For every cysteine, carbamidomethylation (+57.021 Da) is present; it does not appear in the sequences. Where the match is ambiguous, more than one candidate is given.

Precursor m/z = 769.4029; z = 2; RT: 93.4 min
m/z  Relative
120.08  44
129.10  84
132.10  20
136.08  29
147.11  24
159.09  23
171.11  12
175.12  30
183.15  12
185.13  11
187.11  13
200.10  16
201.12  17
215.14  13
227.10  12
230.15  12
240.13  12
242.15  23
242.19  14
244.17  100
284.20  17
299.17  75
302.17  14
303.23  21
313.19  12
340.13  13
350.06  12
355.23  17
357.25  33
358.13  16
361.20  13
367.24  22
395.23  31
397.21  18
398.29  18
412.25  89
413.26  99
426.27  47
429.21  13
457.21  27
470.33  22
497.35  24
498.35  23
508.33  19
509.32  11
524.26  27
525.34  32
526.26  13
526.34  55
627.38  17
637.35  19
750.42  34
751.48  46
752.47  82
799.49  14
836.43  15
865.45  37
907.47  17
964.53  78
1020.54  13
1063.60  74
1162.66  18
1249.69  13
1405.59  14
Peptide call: GSSGSVVVDLLYWR
P(correct): 0.99
Modifications: none
Error: -1.6 ppm
Explained intensity: 24%
Cleavages seen: 10 of 13
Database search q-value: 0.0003
Taxon: Homo sapiens
Measured neutral mass: 1536.791 Da
Stretches of unproven order: G1-G4
Fragment assignments:
| m/z | ion |
|---|---|
| 136.08 | Y immonium |
| 159.09 | W immonium |
| 175.12 | y1 |
| 358.13 | b5-H2O |
| 361.20 | y2 |
| 457.21 | b6-H2O |
| 524.26 | y3 |
| 637.35 | y4 |
| 750.42 | y5 |
| 865.45 | y6 |
| 964.53 | y7 |
| 1063.60 | y8 |
| 1162.66 | y9 |
| 1249.69 | y10 |

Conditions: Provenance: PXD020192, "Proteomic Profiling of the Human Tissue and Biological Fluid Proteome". Sample: Homo sapiens. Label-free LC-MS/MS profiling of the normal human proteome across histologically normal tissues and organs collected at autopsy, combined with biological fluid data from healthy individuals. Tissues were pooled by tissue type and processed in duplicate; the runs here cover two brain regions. The sample: material: medulla oblongata; clinical group: normal. Digestion enzyme: trypsin. Fragmentation: HCD; instrument: Q Exactive HF.